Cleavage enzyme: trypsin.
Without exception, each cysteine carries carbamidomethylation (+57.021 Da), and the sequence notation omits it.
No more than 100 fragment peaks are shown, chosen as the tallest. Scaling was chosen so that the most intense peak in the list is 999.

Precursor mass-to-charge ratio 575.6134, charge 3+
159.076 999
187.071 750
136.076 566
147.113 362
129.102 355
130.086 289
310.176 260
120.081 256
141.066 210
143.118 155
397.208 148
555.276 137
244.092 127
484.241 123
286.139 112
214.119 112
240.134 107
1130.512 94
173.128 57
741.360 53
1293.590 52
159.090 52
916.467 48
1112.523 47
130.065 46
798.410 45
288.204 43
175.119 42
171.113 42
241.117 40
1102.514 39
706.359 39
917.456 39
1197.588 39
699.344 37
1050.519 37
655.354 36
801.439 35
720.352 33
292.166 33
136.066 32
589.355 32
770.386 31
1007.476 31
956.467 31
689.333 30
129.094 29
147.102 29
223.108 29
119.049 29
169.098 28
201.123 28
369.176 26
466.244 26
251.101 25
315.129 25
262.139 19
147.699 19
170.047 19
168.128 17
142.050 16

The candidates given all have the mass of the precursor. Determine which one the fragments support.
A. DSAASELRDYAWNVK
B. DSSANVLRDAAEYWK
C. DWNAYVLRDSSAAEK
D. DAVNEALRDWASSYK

Candidate D. The number of matched b and y ions is 1 for A, 1 for B, 2 for C and 9 for D.

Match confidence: 0.99
Annotated peaks:
- 129.102: y1-H2O
- 130.086: y1-NH3
- 136.076: Imm-Y
- 143.118: internal-AV-CO
- 147.113: y1
- 159.076: a2
- 159.090: Imm-W
- 171.113: internal-AV
- 187.071: b2
- 214.119: internal-VN
- 223.108: internal-SY-CO
- 244.092: internal-NE
- 251.101: internal-SY
- 286.139: b3
- 292.166: y2-H2O
- 310.176: y2
- 315.129: internal-NEA
- 397.208: y3
- 484.241: y4
- 555.276: y5
- 720.352: y12^2+
- 741.360: y6